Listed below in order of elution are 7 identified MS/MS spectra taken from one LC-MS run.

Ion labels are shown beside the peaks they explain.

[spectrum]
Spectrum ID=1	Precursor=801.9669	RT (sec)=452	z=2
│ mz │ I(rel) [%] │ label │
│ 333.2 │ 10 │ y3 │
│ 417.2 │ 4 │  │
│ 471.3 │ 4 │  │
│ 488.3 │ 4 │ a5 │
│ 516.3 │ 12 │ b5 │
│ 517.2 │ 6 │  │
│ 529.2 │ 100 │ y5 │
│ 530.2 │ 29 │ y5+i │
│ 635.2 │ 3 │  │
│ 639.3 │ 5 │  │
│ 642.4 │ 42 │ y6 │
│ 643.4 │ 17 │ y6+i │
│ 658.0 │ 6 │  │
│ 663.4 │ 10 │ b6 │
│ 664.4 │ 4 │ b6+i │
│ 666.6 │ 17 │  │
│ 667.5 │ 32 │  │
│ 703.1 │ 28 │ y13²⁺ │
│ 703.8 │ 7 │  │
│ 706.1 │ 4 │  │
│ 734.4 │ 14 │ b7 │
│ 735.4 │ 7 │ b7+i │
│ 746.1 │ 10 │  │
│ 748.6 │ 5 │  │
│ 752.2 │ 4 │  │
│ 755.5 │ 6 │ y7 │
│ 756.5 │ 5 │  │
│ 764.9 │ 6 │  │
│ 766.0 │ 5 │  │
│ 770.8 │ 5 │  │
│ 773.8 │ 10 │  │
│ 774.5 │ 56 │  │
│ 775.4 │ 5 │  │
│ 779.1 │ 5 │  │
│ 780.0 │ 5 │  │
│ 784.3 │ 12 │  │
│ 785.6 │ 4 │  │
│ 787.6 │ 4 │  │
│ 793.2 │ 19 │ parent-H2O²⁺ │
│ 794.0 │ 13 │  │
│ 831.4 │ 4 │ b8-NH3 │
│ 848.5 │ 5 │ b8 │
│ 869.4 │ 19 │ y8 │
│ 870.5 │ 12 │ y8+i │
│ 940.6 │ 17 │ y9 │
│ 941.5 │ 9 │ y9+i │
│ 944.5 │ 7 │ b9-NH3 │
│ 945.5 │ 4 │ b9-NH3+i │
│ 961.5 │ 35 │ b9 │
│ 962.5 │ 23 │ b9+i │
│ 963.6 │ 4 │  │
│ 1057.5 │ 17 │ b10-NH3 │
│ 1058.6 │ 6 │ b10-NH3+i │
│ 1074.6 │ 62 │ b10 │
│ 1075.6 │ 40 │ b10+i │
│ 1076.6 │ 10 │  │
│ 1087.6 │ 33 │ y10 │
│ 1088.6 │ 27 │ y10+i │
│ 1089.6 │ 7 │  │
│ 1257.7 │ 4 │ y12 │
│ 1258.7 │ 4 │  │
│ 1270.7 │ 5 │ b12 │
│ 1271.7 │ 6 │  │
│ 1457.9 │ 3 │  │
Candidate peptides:
- VVFGIFANILPVGEK, probability 0.99
Cleavages seen: 9 of 14

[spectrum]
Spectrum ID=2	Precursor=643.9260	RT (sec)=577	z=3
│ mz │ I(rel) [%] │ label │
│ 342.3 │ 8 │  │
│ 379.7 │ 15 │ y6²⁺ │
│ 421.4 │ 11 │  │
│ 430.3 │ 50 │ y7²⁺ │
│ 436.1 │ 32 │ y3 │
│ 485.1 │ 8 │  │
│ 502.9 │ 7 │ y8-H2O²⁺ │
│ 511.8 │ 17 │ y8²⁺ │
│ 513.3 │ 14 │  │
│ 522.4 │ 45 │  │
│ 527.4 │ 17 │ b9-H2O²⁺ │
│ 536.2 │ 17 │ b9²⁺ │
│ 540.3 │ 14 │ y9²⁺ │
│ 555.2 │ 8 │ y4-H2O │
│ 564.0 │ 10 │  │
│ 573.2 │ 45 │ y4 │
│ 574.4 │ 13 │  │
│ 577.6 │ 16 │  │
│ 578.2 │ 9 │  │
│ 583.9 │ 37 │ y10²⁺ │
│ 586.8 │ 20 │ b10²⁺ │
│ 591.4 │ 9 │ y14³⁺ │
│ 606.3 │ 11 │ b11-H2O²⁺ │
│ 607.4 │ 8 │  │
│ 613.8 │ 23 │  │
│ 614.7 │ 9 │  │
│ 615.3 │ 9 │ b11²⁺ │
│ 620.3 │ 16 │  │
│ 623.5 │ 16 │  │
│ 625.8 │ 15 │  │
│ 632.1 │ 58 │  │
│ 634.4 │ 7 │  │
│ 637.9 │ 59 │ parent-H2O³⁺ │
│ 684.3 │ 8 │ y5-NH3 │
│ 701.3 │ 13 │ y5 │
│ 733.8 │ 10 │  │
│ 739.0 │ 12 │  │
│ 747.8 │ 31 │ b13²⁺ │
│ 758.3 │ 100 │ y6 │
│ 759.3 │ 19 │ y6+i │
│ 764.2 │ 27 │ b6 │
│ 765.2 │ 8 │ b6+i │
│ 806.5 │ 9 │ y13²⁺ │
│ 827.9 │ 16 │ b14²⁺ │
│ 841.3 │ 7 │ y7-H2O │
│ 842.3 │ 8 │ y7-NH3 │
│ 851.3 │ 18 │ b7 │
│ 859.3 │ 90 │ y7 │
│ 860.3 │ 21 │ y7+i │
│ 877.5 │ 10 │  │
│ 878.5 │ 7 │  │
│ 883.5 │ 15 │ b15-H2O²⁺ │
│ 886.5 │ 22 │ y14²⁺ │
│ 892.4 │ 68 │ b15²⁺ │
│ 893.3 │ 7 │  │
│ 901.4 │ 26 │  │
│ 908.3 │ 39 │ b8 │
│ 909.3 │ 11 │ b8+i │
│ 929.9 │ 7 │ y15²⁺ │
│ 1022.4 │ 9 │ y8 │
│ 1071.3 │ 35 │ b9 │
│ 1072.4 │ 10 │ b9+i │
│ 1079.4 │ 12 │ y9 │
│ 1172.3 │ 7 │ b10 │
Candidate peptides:
- ASC(cam)RC(cam)ESGYTGQHC(cam)EK, probability 0.99
Cleavages seen: 13 of 15

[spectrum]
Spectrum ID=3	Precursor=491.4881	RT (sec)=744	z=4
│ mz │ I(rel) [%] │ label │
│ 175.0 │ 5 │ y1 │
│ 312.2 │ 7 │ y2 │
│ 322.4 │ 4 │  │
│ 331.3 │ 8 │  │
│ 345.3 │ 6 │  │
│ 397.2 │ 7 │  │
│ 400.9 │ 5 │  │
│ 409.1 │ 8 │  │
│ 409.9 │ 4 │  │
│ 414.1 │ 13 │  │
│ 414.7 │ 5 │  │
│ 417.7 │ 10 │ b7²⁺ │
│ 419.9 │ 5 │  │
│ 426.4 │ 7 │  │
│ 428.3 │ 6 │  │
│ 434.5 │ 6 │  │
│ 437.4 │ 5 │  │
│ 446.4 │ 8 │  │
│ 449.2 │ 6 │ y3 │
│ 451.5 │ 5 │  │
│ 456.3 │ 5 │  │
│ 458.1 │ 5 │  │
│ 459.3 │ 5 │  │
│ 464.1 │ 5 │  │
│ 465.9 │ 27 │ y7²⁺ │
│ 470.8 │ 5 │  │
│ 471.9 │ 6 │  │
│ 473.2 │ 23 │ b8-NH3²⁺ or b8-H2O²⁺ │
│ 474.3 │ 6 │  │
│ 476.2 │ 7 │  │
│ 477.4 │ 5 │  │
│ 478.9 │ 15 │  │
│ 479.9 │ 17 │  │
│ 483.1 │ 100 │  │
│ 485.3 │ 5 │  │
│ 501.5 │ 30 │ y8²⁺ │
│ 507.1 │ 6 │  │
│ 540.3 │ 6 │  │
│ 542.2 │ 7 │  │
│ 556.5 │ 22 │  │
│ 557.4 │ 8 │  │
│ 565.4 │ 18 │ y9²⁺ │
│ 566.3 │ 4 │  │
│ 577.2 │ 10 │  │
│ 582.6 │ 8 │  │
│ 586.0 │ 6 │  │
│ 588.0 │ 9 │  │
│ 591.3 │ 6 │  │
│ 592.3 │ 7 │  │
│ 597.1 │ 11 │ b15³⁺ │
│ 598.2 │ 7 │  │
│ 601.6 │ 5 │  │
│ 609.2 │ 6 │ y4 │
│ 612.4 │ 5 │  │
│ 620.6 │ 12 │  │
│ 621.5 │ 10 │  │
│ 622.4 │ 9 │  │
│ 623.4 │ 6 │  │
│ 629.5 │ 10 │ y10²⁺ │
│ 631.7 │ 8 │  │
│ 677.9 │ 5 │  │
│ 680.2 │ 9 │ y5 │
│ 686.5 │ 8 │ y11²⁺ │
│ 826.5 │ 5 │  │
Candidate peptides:
- C(cam)GKVFNQQAHLAC(cam)HHR, probability 0.99
Cleavages seen: 10 of 15

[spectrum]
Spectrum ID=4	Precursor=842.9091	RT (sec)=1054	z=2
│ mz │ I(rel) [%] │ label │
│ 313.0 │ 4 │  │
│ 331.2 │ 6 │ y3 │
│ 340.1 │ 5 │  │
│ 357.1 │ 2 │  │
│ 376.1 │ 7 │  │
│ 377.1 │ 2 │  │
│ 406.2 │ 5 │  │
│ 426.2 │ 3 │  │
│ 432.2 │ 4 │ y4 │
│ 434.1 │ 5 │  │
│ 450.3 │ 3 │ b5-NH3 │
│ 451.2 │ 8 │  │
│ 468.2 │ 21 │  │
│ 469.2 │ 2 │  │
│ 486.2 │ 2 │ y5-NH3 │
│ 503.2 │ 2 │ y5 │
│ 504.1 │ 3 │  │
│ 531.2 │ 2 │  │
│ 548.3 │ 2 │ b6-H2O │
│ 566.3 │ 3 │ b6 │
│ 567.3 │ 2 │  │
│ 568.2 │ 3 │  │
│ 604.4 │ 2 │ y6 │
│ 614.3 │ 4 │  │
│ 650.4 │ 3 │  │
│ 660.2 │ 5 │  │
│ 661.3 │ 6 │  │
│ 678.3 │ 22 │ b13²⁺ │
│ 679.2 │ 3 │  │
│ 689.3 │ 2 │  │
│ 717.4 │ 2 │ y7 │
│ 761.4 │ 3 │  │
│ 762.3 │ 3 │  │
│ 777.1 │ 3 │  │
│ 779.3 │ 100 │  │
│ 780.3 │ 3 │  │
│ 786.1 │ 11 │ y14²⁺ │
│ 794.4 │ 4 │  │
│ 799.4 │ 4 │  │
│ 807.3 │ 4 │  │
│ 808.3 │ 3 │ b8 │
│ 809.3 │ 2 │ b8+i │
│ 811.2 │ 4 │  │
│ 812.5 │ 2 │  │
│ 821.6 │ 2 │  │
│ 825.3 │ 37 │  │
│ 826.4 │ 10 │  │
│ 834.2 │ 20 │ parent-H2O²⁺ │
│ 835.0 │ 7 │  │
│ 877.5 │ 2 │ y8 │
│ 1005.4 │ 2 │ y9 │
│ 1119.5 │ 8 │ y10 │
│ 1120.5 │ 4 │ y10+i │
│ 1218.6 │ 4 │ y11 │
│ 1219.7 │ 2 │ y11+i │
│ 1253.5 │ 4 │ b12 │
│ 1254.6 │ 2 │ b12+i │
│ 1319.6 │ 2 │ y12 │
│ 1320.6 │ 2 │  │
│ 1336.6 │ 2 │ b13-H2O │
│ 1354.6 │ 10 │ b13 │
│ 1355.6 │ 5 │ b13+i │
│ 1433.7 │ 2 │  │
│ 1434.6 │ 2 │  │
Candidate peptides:
- GGHNTVNQC(cam)LTATPSK, probability 0.99
Cleavages seen: 11 of 15

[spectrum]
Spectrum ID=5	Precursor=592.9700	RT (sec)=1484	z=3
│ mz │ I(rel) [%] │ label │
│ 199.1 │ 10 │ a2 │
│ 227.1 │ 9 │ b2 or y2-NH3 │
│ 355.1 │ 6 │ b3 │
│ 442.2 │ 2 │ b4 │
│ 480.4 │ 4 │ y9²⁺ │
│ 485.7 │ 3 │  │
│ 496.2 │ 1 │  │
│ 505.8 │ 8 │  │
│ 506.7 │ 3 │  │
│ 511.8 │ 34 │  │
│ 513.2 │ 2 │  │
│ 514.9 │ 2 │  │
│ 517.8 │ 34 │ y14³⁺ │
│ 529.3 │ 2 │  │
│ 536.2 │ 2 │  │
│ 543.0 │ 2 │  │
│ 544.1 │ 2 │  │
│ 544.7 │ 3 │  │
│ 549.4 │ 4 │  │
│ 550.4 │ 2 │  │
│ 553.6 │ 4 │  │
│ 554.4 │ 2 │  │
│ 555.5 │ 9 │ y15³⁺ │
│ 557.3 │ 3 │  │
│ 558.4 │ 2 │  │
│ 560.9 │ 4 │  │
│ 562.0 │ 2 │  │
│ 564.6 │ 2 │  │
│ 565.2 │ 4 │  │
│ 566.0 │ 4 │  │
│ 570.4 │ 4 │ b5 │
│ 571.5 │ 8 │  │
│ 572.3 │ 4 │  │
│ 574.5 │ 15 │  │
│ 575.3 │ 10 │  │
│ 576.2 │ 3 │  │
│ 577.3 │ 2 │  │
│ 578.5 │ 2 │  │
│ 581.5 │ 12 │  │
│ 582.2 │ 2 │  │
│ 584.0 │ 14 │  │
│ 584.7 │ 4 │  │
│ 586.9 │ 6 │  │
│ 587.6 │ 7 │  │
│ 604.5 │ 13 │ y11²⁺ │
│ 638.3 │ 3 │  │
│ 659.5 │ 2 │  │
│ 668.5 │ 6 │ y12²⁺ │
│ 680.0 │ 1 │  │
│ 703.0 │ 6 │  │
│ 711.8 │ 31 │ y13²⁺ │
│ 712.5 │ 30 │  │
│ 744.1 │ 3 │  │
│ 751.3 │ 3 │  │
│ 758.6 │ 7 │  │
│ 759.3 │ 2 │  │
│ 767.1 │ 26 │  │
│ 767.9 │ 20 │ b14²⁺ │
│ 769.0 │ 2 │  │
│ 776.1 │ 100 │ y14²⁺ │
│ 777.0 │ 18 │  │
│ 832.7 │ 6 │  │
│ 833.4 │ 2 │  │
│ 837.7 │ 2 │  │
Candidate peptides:
- LLQSQTM(ox)GVSHSFTPK, probability 0.99
Cleavages seen: 7 of 15

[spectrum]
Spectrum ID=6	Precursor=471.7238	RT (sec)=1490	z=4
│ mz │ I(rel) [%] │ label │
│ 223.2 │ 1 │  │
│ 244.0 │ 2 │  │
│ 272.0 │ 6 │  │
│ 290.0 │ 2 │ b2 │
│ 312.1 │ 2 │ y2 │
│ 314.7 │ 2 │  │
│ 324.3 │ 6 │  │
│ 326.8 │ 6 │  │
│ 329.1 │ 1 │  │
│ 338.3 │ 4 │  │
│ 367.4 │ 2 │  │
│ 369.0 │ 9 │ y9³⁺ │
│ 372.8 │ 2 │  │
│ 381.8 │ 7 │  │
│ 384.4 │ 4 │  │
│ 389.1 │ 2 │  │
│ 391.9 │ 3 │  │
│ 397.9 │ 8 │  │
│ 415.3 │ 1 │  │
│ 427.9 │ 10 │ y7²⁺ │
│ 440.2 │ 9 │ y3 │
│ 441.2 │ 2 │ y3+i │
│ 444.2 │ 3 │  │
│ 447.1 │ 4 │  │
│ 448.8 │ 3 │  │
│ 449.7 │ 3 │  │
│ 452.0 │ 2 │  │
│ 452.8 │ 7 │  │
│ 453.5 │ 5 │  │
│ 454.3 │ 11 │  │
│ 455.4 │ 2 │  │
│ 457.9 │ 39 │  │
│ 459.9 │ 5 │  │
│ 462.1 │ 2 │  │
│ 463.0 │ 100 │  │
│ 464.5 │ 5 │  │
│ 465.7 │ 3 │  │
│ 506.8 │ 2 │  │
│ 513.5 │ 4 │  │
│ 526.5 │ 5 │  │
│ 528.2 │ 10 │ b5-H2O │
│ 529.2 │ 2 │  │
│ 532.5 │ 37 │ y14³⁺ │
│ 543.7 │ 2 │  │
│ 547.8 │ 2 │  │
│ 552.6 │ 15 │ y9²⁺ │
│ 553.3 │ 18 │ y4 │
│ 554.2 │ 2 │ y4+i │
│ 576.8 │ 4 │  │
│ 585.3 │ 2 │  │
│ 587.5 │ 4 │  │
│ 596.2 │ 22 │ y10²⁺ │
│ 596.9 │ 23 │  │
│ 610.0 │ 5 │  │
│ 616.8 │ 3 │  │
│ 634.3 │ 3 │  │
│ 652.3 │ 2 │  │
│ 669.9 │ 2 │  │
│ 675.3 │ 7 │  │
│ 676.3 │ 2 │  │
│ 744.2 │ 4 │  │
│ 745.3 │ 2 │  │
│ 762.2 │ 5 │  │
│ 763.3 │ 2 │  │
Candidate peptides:
- EC(cam)GKAFSYSSDVIQHR, probability 0.99
Cleavages seen: 7 of 15

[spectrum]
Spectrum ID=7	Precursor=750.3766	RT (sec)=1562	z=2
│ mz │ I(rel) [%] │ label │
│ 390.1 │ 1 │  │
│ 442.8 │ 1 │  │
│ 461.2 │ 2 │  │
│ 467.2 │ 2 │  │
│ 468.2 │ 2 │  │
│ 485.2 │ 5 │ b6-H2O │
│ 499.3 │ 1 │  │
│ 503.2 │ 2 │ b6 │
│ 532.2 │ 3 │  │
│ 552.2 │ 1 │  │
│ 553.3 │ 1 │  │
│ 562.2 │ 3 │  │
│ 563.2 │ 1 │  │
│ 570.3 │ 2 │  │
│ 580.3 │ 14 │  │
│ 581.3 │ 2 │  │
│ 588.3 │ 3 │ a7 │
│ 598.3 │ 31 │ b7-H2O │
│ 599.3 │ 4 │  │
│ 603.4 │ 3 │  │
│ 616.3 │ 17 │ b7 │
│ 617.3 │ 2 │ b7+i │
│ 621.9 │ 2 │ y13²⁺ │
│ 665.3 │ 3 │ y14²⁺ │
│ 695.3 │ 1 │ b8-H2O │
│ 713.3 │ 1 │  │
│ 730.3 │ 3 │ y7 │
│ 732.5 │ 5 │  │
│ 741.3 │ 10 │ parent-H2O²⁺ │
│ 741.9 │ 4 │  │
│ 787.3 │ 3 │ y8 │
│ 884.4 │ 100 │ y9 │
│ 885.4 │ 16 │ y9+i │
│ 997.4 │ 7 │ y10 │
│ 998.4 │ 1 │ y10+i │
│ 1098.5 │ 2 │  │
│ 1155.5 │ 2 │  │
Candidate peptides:
- GLSSGTLPGPGNEASR, probability 0.99
Cleavages seen: 6 of 15

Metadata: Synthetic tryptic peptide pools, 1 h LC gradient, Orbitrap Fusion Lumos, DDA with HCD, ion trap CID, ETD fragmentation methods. The sample: run type: standard; material: synthetic tryptic peptide pool. Acquired with CID fragmentation. Fragment m/z values are accurate only to about 0.5. These are synthetic peptides, not a digest.